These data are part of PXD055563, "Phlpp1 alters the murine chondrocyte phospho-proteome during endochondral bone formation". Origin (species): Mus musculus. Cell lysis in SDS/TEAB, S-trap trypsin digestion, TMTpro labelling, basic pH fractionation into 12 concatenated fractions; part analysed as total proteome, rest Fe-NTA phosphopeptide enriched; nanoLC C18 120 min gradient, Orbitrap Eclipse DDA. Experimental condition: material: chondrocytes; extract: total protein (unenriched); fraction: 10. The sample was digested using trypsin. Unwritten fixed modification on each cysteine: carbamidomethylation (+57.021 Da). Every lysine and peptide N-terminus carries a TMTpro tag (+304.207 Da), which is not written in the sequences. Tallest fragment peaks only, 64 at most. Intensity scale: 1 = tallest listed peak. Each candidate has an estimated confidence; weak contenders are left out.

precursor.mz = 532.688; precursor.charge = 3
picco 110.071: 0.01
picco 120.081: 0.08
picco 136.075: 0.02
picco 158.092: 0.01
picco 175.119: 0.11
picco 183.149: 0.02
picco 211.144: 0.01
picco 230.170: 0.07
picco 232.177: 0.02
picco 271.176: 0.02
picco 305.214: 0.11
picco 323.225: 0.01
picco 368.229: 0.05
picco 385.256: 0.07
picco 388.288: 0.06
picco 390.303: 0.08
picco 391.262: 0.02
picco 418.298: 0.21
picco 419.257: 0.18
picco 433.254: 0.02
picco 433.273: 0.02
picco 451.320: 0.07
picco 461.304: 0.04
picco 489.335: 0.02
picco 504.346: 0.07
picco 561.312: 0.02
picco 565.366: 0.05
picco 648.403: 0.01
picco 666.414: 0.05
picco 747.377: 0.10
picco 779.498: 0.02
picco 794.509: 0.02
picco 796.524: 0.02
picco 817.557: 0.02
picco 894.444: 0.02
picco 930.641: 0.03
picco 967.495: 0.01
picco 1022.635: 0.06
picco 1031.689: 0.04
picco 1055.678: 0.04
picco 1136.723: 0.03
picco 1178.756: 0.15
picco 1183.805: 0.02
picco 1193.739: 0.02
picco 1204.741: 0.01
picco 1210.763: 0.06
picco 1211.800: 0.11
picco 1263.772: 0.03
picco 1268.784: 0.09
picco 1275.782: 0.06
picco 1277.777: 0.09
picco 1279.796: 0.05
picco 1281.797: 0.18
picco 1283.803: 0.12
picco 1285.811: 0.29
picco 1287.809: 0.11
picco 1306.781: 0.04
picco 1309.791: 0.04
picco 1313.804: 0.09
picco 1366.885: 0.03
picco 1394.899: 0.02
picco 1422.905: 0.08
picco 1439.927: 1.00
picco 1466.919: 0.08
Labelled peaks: 175.12: y1 +R, 385.26: y3 +PL, 817.56: y4 +K, 930.64: y5 +L, 1031.69: y6 +T, 1178.76: y7 +F, 418.30: b1 +I, 565.37: b2 +F, 666.41: b3 +T, 779.50: b4 +L, 1211.80: b5 +K, 158.09: y1-NH3, 271.18: y2-NH3, 368.23: y3-NH3, 648.40: b3-H2O, 390.30: a1, 1183.81: a5, 794.51: internal FTLK, 120.08: imm(F), 305.21: cleaved tag
Best candidate: IFTLKPLR (firm)
PTMs: only the fixed ones
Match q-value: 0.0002
Protein's organism: Mus musculus
Order taken from the database: P6-L7